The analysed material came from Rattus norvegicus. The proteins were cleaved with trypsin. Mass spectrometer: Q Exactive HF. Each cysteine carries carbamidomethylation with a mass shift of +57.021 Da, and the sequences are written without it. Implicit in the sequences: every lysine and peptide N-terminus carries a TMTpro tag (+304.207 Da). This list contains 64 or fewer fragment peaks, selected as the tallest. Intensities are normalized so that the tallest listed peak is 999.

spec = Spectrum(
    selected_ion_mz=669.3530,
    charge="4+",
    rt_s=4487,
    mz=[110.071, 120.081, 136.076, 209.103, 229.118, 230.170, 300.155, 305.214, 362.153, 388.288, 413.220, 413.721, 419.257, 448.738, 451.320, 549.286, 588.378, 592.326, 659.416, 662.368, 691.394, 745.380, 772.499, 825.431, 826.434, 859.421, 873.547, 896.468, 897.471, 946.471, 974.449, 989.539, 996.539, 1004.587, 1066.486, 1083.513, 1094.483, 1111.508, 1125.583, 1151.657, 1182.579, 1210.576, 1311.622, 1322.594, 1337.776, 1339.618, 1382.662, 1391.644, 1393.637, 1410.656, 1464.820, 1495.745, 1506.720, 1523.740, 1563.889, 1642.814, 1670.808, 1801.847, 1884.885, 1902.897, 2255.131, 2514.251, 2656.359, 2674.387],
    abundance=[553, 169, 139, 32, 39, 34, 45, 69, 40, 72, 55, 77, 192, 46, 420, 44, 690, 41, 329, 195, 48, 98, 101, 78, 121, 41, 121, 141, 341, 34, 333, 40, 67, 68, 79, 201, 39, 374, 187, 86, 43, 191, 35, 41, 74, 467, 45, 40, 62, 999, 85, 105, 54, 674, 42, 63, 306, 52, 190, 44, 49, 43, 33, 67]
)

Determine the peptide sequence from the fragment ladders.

The precursor ion (m/z 669.3530, charge 4+) has a neutral mass of 2673.383 Da.

y series, read from the C-terminus, starting from water plus a proton (19.018):
y1 451.320: +432.302 = K(+304.21)
y2 588.378: +137.058 = H
y3 659.416: +71.038 = A
y4 772.499: +113.083 = L/I
y5 873.547: +101.048 = T
y6 1004.587: +131.040 = M
y7 1151.657: +147.070 = F
y? 1464.820: +313.163 = residues not identified by this step
y? 1563.889: +99.069 = V
MH+ - last y ion: 1110.50 = residues not identified by this step

Reading the b ions from the N-terminus, with a proton (1.007) as the start:
b1 419.257: +418.250 = N with the terminal +304.21
b? 745.380: +326.123 = possibly Y + Y
b? 859.421: +114.041 = N
b? 974.449: +115.028 = D
b? 1111.508: +137.059 = H
b? 1210.576: +99.068 = V
b? 1339.618: +129.042 = E
b? 1410.656: +71.038 = A
b? 1523.740: +113.084 = L/I
b? 1670.808: +147.068 = F
b? 1801.847: +131.039 = M
b? 1902.897: +101.050 = T

Sequence with mass gaps: N(326.123 Da)NDHVEALFMTLAHK. Read L as L or I.

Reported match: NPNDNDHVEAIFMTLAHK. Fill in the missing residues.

326.123 = PND (calculated 326.123)
The peptide's calculated mass is 2673.383 Da.

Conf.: secure, 99%
Interpreted peaks: 110.071 imm(H); 120.081 imm(F); 209.103 internal AH; 229.118 internal VE; 300.155 internal VEA; 305.214 tag ion; 419.257 b1; 451.320 y1; 588.378 y2; 659.416 y3; 745.380 b4; 772.499 y4; 859.421 b5; 873.547 y5; 974.449 b6; 1004.587 y6; 1083.513 a7; 1094.483 b7-NH3; 1111.508 b7; 1151.657 y7; 1182.579 a8; 1210.576 b8; 1311.622 a9; 1322.594 b9-NH3; 1339.618 b9; 1382.662 a10; 1393.637 b10-NH3; 1410.656 b10; 1464.820 y10; 1495.745 a11; 1506.720 b11-NH3; 1523.740 b11; 1563.889 y11; 1642.814 a12; 1670.808 b12; 1801.847 b13; 1884.885 b14-H2O; 1902.897 b14; 2674.387 precursor